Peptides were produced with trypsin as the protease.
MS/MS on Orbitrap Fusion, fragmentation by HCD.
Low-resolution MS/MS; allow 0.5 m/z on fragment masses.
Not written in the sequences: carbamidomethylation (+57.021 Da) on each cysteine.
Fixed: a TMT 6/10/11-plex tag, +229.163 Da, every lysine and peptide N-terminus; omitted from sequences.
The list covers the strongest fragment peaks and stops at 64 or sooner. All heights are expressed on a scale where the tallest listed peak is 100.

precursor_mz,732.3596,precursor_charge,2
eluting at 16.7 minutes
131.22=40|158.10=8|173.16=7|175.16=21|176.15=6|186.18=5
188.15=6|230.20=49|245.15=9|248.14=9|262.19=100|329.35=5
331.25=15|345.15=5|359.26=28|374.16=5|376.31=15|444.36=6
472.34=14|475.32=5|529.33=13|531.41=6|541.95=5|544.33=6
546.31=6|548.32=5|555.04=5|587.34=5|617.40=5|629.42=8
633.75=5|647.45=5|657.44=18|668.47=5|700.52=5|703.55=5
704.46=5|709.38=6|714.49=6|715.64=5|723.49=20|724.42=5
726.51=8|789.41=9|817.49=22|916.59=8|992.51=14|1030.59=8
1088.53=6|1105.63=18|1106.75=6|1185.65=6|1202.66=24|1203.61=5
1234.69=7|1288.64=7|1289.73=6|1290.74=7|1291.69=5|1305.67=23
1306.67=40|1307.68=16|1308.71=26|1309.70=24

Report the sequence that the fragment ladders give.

The precursor at m/z 732.3596, charge 2+, has a neutral mass of 1462.705 Da.

y ladder from the C-terminus, baseline water + proton = 19.018:
y1 175.16: +156.14 = R
y2 262.19: +87.03 = S
y? 548.32: +286.13 = a stretch that the mass alone does not identify
y? 647.45: +99.13 = V
y? 992.51: +345.06 = a stretch that the mass alone does not identify
y? 1105.63: +113.12 = L/I
Interval from the last y ion to the full peptide (MH+): 358.08 = E with the terminal +229.16

b series (read from the N-terminus; start 1.007, a proton):
b1 359.26: +358.25 = E with the terminal +229.16
b2 472.34: +113.08 = L/I
b3 529.33: +56.99 = G
b4 657.44: +128.11 = Q
b5 817.49: +160.05 = C(+57.02)
b6 916.59: +99.10 = V
b7 1030.59: +114.00 = N
b9 1202.66: +172.07 = a gap consistent with A + T, or D + G
Delta (MH+ - H2O - last b): 243.04 = a gap consistent with D + Q, or E + N, or G + W, or R + S

Sequence with mass gaps: ELGQCVN<gap 172.07>SR. L = Leu or Ile.

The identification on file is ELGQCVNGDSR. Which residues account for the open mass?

GD accounts for the 172.07 gap (calc. 172.048).
Whole peptide: calculated 1462.704 Da, measured 1462.705.

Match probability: 99%
Ions assigned: 158.10 is y1-NH3; 175.16 is y1; 245.15 is y2-NH3; 262.19 is y2; 331.25 is a1; 359.26 is b1; 444.36 is a2; 472.34 is b2; 529.33 is b3; 548.32 is y5; 647.45 is y6; 657.44 is b4; 723.49 is prec-H2O^2; 789.41 is y7-H2O; 817.49 is b5; 916.59 is b6; 992.51 is y9; 1030.59 is b7; 1088.53 is y10-NH3; 1105.63 is y10; 1106.75 is y10 M+1; 1185.65 is b9-NH3; 1202.66 is b9; 1203.61 is b9 M+1